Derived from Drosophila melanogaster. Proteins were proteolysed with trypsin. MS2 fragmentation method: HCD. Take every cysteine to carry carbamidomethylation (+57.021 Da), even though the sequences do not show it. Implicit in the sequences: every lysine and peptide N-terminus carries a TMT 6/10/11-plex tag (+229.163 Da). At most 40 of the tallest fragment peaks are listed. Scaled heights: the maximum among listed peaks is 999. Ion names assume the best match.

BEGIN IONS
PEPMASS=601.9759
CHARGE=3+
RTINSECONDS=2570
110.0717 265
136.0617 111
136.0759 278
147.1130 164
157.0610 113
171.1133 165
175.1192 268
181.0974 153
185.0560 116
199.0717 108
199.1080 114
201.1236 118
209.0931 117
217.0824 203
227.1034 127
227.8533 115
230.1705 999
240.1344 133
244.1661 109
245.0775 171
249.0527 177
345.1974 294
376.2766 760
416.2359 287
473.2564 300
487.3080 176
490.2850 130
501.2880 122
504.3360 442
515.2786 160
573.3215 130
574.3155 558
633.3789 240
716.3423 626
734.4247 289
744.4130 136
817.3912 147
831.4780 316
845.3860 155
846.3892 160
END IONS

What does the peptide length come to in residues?
12 amino acid residues.

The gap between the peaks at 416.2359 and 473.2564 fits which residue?
Delta = 57.0205; match: glycine (G) (residue mass 57.0215).

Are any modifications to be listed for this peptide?
Negative.

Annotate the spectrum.
y1	376.2766
y2	504.3360
y3	633.3789
y4	734.4247
y5	831.4780
b1	345.1974
b2	416.2359
b3	473.2564
b5	716.3423
b6	845.3860
y2-NH3	487.3080
a6	817.3912
int PT-CO	171.1133
int PT-H2O	181.0974
int PT	199.1080
int DE-CO	217.0824
int DE	245.0775
intact tag	230.1705
b6 M+1	846.3892

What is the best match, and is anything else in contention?
DAGQDEQPTEQK 99%

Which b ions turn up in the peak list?
b1, b2, b3, b5 and b6.

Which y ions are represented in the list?
y1, y2, y3, y4 and y5.

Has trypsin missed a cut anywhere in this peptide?
None present.